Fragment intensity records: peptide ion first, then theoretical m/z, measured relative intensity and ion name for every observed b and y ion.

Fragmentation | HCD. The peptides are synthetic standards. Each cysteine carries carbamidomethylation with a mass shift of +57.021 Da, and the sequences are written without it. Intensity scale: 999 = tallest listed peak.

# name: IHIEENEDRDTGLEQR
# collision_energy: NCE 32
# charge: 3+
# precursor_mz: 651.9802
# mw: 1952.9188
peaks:
1) 175.119 (60) <y1>
2) 251.150 (699) <b2>
3) 303.178 (170) <y2>
4) 364.234 (120) <b3>
5) 432.220 (10) <y3>
6) 487.754 (130) <y8++>
7) 493.277 (10) <b4>
8) 545.268 (100) <y9++>
9) 602.326 (20) <y5>
10) 666.811 (70) <y11++>
11) 703.373 (70) <y6>
12) 705.318 (10) <b12++>
13) 731.332 (110) <y12++>
14) 795.853 (460) <y13++>
15) 818.400 (20) <y7>
16) 852.395 (999) <y14++>
17) 920.925 (40) <y15++>
END

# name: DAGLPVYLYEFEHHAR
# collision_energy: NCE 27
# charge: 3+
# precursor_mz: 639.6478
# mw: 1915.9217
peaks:
1) 175.119 (20) <y1>
2) 187.071 (110) <b2>
3) 244.093 (430) <b3>
4) 246.156 (20) <y2>
5) 357.177 (90) <b4>
6) 383.215 (30) <y3>
7) 520.274 (30) <y4>
8) 544.749 (20) <y8++>
9) 601.291 (20) <y9++>
10) 649.316 (20) <y5>
11) 682.823 (150) <y10++>
12) 732.357 (40) <y11++>
13) 780.883 (999) <y12++>
14) 796.385 (40) <y6>
15) 837.425 (20) <y13++>
16) 865.936 (120) <y14++>
17) 925.427 (40) <y7>
18) 1088.491 (70) <y8>
19) 1201.575 (30) <y9>
20) 1364.638 (30) <y10>
END

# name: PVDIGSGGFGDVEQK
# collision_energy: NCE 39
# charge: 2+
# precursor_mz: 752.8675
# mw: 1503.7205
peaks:
1) 147.113 (60) <y1>
2) 197.128 (220) <b2>
3) 275.171 (90) <y2>
4) 312.155 (999) <b3>
5) 404.214 (80) <y3>
6) 425.239 (30) <b4>
7) 503.282 (130) <y4>
8) 618.309 (40) <y5>
9) 675.331 (80) <y6>
10) 822.399 (30) <y7>
11) 879.421 (40) <y8>
12) 936.442 (70) <y9>
13) 1002.453 (40) <b11>
14) 1023.474 (50) <y10>
15) 1080.496 (120) <y11>
16) 1193.580 (30) <y12>
17) 1308.607 (50) <y13>
END

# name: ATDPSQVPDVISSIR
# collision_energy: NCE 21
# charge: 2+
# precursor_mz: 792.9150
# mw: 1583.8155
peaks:
1) 175.119 (20) <y1>
2) 288.119 (20) <b3>
3) 375.235 (10) <y3>
4) 385.172 (10) <b4>
5) 462.267 (70) <y4>
6) 472.204 (20) <b5>
7) 575.351 (50) <y5>
8) 600.262 (150) <b6>
9) 649.359 (769) <y12++>
10) 674.420 (20) <y6>
11) 699.331 (639) <b7>
12) 706.873 (280) <y13++>
13) 757.396 (10) <y14++>
14) 886.499 (999) <y8>
15) 985.568 (220) <y9>
16) 1010.479 (30) <b10>
17) 1113.626 (40) <y10>
18) 1123.563 (40) <b11>
19) 1200.658 (30) <y11>
20) 1297.711 (40) <y12>
END

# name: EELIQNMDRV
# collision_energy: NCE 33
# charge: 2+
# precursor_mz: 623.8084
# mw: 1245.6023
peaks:
1) 259.092 (579) <b2>
2) 274.187 (180) <y2>
3) 372.177 (220) <b3>
4) 381.682 (20) <y6++>
5) 389.214 (90) <y3>
6) 438.224 (10) <y7++>
7) 485.261 (10) <b4>
8) 520.255 (150) <y4>
9) 634.298 (500) <y5>
10) 762.356 (999) <y6>
11) 858.403 (20) <b7>
12) 875.440 (500) <y7>
13) 988.524 (280) <y8>
END

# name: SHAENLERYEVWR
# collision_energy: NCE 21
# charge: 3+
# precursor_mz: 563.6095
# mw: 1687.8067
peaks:
1) 225.098 (380) <b2>
2) 296.135 (60) <b3>
3) 454.741 (10) <y6++>
4) 460.267 (20) <y3>
5) 469.228 (10) <b8++>
6) 519.262 (10) <y7++>
7) 575.804 (10) <y8++>
8) 615.281 (30) <b10++>
9) 632.825 (40) <y9++>
10) 664.815 (10) <b11++>
11) 697.347 (120) <y10++>
12) 732.865 (999) <y11++>
13) 757.855 (10) <b12++>
END

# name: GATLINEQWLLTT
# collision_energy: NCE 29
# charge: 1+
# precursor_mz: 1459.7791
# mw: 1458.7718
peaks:
1) 129.066 (10) <b2>
2) 221.113 (20) <y2>
3) 230.114 (140) <b3>
4) 334.197 (20) <y3>
5) 343.198 (519) <b4>
6) 447.281 (20) <y4>
7) 456.282 (480) <b5>
8) 570.325 (120) <b6>
9) 633.361 (60) <y5>
10) 699.367 (529) <b7>
11) 761.419 (70) <y6>
12) 827.426 (430) <b8>
13) 1013.505 (999) <b9>
14) 1126.589 (819) <b10>
15) 1239.673 (380) <b11>
16) 1340.721 (160) <b12>
END

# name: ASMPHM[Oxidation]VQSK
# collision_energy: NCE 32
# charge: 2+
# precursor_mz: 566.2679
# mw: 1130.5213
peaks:
1) 147.113 (90) <y1>
2) 159.076 (100) <b2>
3) 234.145 (120) <y2>
4) 362.203 (40) <y3>
5) 373.187 (300) <y6++>
6) 421.713 (999) <y7++>
7) 461.272 (80) <y4>
8) 487.233 (180) <y8++>
9) 524.229 (20) <b5>
10) 530.749 (100) <y9++>
11) 608.307 (130) <y5>
12) 745.366 (150) <y6>
13) 770.332 (20) <b7>
14) 842.419 (500) <y7>
15) 898.391 (20) <b8>
16) 973.459 (20) <y8>
END

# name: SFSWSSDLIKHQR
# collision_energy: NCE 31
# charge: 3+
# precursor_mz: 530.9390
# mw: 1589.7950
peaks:
1) 175.119 (120) <y1>
2) 235.108 (330) <b2>
3) 303.178 (90) <y2>
4) 322.140 (60) <b3>
5) 397.753 (20) <y6++>
6) 440.236 (250) <y3>
7) 498.783 (80) <y8++>
8) 542.299 (569) <y9++>
9) 568.331 (240) <y4>
10) 635.339 (310) <y10++>
11) 678.855 (999) <y11++>
12) 681.415 (110) <y5>
13) 752.389 (30) <y12++>
14) 794.500 (90) <y6>
15) 909.526 (60) <y7>
16) 996.559 (80) <y8>
17) 1083.591 (210) <y9>
END